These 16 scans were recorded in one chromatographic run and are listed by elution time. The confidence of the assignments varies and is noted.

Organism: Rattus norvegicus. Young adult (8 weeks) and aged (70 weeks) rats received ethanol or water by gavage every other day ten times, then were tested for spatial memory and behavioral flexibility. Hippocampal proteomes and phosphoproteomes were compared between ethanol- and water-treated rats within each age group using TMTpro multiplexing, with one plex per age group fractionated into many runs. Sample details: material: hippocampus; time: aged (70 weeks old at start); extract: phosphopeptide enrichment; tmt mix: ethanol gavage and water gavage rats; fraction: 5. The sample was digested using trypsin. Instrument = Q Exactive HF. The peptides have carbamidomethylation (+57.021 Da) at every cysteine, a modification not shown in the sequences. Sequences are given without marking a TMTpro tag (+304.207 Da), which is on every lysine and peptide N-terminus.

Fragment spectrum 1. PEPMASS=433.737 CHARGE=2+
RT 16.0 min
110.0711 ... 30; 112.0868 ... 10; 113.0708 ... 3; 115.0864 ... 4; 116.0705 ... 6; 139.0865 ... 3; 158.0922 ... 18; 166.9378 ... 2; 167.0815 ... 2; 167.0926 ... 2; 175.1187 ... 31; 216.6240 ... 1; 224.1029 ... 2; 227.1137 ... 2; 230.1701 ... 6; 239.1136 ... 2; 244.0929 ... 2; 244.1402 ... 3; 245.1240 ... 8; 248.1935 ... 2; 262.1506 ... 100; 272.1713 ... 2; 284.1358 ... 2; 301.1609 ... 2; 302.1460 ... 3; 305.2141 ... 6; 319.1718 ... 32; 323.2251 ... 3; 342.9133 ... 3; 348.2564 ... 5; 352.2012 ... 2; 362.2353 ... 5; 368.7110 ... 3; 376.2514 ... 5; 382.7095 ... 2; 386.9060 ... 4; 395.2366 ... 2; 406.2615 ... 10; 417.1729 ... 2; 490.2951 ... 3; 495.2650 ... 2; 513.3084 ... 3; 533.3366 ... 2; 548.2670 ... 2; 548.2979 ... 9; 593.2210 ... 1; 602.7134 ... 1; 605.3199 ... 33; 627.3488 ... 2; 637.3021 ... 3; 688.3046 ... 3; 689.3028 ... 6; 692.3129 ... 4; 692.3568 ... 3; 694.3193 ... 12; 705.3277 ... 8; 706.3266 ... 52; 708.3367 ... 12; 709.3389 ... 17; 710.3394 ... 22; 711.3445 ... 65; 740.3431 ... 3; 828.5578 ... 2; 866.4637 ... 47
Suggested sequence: no reliable match

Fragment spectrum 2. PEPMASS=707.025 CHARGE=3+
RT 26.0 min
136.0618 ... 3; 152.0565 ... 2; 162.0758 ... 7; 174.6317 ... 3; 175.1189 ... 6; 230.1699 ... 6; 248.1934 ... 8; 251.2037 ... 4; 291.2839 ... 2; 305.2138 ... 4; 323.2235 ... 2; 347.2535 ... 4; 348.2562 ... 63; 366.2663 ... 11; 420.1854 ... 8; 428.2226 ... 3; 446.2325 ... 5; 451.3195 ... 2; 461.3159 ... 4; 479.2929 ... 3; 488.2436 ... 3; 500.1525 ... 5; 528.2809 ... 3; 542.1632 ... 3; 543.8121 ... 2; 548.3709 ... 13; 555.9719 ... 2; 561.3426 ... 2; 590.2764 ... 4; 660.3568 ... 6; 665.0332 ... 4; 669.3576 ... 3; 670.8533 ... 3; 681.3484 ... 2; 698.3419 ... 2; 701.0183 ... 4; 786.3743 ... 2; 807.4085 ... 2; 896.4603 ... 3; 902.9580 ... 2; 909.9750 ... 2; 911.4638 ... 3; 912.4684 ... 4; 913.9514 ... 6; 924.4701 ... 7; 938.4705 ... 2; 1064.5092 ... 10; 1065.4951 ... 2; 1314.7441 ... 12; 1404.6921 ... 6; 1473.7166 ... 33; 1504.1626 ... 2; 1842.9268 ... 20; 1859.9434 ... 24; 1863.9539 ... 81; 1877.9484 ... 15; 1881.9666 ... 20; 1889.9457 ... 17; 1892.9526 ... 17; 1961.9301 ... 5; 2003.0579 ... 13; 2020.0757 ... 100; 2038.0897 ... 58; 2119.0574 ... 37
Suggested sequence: RCGEQEPSRS(ph)PK
How sure: 85%
Alternative assignments: RCGEQEPS(ph)RSPK (5%)
Share of listed intensity explained: 18%
Species: Rattus norvegicus
Residues whose order the peaks leave open: C2-E4, Q5-E6, P7-R9
Ions assigned (first sequence): {"y_1+": 451.3195, "y_2+": 548.3709, "y_6++": 528.2809, "b_1+": 461.3159, "b_4+": 807.4085, "b_6+": 1064.5092, "b_9+": 1404.6921, "y_3-NH3+": 698.3419, "y_6-H3PO4++": 479.2929, "y_7-H3PO4++": 543.8121, "b_3-H2O+": 660.3568, "b_10-H3PO4+": 1473.7166, "prec-H2O+++": 701.0183, "prec+": 2119.0574, "intact tag": 305.2138}

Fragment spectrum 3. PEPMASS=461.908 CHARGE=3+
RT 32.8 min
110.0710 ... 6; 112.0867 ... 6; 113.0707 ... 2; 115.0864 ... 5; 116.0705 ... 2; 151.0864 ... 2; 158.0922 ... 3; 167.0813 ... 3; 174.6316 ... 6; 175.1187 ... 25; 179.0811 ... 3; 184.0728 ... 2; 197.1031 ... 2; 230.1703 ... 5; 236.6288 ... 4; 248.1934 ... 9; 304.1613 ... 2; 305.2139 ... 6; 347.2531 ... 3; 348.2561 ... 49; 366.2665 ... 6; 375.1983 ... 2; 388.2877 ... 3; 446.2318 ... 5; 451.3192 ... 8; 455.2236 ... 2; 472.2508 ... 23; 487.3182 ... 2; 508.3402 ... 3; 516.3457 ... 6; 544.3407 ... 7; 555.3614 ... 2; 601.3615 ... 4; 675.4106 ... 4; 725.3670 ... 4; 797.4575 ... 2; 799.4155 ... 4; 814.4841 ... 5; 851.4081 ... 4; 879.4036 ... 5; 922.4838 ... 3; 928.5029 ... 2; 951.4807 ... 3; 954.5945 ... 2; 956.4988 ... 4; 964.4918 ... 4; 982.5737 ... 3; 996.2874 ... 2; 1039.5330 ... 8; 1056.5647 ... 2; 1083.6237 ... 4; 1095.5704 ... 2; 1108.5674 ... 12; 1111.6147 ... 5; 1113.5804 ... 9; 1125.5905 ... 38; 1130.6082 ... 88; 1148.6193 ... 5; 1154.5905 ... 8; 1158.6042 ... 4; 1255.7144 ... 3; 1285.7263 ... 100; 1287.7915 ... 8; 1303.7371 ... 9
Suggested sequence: LS(ph)GGGRPAER
How sure: 98%
Share of listed intensity explained: 19%
Species: Rattus norvegicus
Residues whose order the peaks leave open: L1-S2, G3-R6
Ions assigned: {"y_1+": 175.1187, "y_2+": 304.1613, "y_3+": 375.1983, "y_4+": 472.2508, "y_4++": 236.6288, "y_8+": 799.4155, "y_1-NH3+": 158.0922, "y_4-NH3+": 455.2236, "y_7-NH3+": 725.3670, "b_2-H3PO4+": 487.3182, "b_3-H3PO4+": 544.3407, "b_4-H3PO4+": 601.3615, "b_6-H3PO4+": 814.4841, "b_8-H3PO4+": 982.5737, "b_9-H3PO4+": 1111.6147, "Imm-R-NH3": 112.0867, "intact tag": 305.2139}

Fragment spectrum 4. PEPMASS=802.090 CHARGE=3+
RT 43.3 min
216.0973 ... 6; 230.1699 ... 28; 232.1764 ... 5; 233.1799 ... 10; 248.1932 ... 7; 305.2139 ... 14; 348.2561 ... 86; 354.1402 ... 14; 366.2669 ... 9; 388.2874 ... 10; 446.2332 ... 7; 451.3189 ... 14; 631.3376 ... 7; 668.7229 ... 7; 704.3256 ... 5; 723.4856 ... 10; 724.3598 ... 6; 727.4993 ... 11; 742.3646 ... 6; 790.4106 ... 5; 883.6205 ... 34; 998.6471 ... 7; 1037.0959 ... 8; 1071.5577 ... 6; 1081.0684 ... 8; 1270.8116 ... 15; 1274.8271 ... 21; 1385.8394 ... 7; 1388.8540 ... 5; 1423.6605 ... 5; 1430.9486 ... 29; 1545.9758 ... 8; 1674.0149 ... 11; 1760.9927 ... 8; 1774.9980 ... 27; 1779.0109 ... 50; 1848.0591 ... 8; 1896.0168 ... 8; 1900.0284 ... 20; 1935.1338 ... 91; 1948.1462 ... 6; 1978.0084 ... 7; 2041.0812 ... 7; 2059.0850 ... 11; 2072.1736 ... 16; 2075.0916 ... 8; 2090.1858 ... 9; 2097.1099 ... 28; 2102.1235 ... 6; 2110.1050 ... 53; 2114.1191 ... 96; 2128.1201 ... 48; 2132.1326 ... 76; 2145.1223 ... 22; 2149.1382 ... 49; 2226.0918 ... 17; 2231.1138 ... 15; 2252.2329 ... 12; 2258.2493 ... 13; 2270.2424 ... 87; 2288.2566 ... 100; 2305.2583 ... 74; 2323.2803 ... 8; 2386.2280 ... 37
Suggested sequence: none found

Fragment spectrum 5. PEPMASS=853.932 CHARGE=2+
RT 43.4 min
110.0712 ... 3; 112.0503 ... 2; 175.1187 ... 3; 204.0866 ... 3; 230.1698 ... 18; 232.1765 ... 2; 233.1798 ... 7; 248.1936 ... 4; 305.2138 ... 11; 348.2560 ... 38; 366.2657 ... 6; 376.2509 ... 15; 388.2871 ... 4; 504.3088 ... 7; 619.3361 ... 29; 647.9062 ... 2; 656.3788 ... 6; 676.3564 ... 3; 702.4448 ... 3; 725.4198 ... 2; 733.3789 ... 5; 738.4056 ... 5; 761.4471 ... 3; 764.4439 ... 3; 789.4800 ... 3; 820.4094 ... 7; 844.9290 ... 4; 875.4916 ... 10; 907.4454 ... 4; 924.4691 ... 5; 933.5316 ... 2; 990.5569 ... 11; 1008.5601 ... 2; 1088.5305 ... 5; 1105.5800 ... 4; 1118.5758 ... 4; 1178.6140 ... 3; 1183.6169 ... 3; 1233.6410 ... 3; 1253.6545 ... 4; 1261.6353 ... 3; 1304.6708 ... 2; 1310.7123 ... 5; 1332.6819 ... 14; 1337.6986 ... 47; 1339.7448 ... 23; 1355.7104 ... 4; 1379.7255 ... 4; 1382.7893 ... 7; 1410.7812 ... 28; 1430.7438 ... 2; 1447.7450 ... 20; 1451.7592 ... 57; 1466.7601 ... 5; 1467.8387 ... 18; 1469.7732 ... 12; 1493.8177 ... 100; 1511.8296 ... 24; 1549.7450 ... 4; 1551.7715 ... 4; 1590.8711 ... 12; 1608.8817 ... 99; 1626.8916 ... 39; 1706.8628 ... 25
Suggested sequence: no confident match

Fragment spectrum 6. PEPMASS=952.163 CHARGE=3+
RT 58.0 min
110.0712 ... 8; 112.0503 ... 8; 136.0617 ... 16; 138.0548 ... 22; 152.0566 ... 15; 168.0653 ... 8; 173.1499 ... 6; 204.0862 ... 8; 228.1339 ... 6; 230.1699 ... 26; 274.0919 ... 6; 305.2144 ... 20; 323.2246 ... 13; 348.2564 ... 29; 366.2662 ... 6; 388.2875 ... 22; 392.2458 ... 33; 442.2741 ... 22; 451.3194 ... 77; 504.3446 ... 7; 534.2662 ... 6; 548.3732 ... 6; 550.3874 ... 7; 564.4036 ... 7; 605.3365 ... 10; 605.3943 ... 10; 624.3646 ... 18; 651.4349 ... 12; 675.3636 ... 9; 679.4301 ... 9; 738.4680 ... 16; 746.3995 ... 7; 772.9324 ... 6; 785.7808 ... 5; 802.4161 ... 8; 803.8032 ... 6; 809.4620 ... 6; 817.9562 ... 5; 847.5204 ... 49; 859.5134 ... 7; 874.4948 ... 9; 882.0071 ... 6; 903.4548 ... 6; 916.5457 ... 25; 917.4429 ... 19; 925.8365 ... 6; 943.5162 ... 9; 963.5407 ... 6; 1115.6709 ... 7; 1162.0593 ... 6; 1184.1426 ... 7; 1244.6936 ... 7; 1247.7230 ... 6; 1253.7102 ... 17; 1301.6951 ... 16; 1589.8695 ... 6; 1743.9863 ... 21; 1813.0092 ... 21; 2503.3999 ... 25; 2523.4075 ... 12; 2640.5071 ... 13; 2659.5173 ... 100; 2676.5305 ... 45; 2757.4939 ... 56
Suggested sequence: unidentified

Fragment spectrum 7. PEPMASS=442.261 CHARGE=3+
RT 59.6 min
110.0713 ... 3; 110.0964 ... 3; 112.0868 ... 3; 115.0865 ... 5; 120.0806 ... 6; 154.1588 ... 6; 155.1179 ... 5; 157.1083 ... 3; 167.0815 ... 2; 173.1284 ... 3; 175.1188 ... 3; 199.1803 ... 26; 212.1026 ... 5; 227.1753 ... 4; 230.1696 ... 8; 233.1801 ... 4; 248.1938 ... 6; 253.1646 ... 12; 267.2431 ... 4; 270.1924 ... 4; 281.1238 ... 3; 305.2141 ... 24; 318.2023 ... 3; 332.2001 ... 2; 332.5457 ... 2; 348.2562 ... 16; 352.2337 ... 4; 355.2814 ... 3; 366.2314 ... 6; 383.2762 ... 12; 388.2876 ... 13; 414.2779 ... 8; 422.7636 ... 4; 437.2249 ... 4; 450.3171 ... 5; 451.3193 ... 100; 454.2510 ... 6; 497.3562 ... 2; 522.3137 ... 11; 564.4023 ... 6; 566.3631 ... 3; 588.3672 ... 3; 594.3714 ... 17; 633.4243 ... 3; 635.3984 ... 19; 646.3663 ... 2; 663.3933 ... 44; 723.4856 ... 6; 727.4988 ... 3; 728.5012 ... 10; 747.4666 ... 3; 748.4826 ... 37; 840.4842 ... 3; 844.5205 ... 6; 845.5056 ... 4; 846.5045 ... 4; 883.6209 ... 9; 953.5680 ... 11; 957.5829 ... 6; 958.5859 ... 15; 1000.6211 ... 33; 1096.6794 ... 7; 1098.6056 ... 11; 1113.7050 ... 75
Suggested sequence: not identified

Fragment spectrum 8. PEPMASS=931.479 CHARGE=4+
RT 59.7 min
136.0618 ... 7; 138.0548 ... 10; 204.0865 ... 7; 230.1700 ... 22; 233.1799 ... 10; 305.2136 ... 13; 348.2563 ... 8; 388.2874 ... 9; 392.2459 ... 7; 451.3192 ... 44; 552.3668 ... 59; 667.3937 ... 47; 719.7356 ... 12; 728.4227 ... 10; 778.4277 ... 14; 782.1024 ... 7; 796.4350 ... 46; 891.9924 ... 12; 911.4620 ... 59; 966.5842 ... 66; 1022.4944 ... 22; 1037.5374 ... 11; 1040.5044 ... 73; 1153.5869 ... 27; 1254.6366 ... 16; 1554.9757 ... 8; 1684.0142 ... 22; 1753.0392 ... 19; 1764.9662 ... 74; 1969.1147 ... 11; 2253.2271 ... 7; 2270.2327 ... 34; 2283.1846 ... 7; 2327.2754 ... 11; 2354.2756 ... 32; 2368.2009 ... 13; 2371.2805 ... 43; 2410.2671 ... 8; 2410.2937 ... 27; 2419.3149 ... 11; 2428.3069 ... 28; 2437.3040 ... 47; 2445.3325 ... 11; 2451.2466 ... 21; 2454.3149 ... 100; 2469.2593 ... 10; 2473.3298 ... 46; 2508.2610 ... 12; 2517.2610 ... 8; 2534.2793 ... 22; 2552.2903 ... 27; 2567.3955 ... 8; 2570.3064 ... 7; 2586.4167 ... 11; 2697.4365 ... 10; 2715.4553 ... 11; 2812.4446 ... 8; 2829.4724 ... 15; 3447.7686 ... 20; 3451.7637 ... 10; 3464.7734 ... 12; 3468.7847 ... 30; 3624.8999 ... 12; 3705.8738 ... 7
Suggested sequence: VM(ox)REIEHLS(ph)RLY(ph)IAYQFLLAEDTK
How sure: 30%
Alternative assignments: VM(ox)REIEHLS(ph)RLYIAY(ph)QFLLAEDTK (25%); none of these (45%)
Ions assigned (first sequence): {"y_1+": 451.3192, "y_2+": 552.3668, "y_3+": 667.3937, "y_4+": 796.4350, "y_17+": 2508.2610, "y_17++": 1254.6366, "y_4-H2O+": 778.4277, "y_17-H3PO4+": 2410.2671, "b_20-H3PO4+": 2829.4724, "intact tag": 305.2136}

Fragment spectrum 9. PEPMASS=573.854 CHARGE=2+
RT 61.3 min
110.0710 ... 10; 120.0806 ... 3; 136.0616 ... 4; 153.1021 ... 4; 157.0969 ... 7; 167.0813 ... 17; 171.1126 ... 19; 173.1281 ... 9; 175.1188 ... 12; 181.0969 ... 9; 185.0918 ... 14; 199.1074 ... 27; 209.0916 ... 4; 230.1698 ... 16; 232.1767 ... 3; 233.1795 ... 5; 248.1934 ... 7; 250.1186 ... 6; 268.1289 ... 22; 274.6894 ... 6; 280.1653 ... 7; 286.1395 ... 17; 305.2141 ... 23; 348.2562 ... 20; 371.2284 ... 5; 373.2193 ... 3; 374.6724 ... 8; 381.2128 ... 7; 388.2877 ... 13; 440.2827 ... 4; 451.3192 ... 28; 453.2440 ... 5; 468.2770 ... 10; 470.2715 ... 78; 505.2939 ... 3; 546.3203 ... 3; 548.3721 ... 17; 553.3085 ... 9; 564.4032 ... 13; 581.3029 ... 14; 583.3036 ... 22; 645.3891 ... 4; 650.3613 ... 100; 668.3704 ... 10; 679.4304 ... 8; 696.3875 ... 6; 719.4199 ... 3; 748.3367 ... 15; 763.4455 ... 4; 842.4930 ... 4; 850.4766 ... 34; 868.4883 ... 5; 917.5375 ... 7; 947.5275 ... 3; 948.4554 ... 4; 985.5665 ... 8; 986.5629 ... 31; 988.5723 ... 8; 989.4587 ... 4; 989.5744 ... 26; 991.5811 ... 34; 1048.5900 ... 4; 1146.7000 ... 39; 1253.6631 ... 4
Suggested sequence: no reliable match

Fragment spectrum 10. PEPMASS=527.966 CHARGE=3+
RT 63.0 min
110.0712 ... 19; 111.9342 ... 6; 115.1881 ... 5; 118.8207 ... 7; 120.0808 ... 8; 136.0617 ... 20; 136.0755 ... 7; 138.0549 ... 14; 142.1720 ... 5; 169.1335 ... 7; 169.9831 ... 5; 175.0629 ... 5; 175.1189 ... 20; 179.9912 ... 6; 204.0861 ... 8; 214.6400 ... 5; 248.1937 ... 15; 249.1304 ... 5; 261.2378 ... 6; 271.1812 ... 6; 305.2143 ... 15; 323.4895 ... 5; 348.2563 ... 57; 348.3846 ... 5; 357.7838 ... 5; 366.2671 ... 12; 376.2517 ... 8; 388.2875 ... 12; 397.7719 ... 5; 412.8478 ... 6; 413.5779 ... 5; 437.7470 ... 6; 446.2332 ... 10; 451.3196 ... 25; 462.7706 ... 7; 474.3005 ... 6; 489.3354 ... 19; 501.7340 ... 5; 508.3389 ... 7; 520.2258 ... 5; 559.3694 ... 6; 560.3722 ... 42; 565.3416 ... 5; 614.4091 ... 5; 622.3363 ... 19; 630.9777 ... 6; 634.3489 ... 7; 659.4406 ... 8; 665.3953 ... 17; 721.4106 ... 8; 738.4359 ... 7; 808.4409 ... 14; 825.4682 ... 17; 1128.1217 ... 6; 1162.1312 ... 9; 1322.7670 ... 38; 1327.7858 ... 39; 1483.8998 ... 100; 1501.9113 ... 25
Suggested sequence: ALAVSGGT(ph)LPRR
How sure: 55%
Alternative assignments: ALAVS(ph)GGTLPRR (30%); none of these (15%)
Species: Rattus norvegicus
Ions assigned (first sequence): {"y_1+": 175.1189, "y_3++": 214.6400, "y_4++": 271.1812, "b_1+": 376.2517, "b_2+": 489.3354, "b_3+": 560.3722, "b_4+": 659.4406, "y_7-H3PO4+": 738.4359, "y_8-H3PO4+": 825.4682, "y_9-H3PO4++": 462.7706, "a_1+": 348.2563, "intact tag": 305.2143}

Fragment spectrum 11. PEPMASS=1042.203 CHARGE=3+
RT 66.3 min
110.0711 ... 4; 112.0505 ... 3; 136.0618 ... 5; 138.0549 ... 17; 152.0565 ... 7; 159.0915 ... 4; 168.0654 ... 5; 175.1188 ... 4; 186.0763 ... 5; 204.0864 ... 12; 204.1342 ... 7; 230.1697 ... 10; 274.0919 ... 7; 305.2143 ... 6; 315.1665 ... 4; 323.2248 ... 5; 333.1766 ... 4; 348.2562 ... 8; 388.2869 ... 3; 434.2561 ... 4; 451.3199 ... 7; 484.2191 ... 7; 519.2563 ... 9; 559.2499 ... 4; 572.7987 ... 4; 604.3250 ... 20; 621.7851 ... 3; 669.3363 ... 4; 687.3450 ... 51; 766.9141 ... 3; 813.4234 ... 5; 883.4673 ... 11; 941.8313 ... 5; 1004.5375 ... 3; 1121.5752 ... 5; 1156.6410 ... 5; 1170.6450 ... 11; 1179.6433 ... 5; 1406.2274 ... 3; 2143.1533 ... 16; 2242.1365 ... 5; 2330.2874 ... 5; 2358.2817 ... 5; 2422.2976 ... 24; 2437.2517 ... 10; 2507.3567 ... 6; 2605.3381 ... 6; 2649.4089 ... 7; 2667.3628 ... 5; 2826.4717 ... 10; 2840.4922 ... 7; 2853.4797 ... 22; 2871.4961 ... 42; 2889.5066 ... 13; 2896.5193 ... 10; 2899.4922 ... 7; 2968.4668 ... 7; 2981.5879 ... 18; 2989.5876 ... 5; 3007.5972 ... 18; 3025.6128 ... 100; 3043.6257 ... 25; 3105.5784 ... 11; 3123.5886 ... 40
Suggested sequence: no confident match

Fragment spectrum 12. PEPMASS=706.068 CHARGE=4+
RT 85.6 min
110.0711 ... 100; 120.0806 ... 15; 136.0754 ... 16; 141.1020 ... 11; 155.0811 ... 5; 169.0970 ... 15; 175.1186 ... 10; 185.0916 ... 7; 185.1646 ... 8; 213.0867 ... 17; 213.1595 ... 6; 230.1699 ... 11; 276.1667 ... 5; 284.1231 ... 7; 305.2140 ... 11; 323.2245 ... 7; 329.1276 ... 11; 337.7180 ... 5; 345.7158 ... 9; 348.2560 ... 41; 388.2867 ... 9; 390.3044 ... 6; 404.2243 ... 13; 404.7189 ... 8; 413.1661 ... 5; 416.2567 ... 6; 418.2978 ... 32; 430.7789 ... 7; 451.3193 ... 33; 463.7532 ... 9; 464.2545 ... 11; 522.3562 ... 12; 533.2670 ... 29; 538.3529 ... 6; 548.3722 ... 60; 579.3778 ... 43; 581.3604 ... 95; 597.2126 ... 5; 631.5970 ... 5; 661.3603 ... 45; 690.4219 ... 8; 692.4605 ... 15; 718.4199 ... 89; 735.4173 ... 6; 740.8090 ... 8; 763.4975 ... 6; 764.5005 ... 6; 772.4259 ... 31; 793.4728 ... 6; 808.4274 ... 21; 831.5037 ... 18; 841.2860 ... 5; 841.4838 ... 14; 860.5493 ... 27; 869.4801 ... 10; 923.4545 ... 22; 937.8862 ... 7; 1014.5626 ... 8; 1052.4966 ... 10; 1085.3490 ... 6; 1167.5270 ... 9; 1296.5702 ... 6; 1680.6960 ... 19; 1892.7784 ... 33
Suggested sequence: unidentified

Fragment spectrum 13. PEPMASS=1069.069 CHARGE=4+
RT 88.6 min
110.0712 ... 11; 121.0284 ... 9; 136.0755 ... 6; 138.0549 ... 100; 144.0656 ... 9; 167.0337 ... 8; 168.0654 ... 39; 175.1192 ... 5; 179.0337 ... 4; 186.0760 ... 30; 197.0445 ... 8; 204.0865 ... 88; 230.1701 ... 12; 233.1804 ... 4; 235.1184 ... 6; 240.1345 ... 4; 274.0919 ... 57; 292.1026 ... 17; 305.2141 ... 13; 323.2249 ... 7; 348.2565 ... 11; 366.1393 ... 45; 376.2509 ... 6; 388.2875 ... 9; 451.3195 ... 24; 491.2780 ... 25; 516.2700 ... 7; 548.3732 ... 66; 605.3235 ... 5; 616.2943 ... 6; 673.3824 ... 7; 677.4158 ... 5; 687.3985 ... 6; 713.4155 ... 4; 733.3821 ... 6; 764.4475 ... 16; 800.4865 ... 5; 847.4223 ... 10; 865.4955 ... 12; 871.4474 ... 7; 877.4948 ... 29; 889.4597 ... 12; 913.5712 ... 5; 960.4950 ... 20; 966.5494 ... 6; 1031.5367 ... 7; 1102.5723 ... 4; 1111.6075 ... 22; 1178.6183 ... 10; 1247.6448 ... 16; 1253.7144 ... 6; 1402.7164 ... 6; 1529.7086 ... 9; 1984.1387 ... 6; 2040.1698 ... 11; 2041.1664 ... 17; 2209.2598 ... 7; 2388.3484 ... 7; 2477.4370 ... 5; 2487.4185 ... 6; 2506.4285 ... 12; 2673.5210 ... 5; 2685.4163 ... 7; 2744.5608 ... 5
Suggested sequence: unknown

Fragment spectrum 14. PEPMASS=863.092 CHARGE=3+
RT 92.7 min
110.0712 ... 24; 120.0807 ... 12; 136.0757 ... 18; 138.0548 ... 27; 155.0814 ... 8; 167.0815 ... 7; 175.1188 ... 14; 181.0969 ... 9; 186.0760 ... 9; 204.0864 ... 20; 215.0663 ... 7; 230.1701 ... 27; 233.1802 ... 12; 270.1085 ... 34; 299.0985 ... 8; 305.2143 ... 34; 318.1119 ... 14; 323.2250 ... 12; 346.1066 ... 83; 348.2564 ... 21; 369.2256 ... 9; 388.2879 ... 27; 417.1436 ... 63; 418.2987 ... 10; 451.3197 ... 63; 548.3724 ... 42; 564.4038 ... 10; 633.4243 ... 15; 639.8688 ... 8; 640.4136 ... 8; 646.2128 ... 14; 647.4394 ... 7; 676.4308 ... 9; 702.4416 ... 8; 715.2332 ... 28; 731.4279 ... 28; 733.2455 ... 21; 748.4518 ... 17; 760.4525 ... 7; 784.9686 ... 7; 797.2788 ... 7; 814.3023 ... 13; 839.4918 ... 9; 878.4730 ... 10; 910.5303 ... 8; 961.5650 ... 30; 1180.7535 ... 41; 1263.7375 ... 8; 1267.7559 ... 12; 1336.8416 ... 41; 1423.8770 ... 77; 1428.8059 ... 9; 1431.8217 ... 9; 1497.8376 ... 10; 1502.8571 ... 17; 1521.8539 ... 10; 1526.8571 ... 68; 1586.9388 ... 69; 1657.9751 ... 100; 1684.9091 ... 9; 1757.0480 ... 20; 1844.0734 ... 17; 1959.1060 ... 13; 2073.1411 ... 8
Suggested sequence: unidentified

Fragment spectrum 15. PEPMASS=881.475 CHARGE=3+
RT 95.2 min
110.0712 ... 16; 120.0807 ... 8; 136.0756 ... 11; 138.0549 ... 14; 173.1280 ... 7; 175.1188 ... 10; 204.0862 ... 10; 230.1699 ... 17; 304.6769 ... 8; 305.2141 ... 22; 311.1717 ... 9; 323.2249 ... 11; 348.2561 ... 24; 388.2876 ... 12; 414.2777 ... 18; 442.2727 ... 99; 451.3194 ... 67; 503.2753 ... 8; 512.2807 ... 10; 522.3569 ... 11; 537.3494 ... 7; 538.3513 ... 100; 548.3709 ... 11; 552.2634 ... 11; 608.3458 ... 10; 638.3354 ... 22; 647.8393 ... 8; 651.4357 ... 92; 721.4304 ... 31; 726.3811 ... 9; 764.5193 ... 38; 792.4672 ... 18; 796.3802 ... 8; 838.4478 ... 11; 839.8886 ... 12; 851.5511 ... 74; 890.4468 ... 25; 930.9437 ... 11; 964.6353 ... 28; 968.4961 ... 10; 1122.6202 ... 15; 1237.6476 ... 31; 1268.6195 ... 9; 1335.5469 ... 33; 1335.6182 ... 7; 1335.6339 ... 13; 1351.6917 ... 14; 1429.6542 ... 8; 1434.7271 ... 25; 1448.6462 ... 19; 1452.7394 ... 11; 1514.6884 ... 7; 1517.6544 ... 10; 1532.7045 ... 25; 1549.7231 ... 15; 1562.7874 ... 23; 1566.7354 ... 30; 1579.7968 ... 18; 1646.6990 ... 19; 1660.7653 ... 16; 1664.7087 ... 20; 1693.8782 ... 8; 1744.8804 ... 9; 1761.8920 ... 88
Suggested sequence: unassigned

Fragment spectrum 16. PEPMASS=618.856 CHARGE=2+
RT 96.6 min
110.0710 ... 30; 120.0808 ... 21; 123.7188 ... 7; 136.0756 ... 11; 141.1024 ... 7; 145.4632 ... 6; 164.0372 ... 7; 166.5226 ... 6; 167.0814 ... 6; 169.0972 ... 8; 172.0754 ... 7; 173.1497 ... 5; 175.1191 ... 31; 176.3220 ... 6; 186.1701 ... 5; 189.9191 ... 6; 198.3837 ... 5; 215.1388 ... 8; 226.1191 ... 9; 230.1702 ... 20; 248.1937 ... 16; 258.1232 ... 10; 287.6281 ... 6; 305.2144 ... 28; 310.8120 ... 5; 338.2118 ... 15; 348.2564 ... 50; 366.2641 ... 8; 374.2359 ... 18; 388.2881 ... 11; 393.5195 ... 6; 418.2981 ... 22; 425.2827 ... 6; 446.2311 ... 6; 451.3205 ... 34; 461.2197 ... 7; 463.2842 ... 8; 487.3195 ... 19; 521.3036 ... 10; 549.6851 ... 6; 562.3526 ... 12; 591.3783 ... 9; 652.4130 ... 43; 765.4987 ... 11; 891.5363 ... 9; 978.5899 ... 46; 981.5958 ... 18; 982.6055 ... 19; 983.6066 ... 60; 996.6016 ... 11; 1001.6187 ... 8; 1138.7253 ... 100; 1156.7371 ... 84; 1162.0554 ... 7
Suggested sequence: unidentified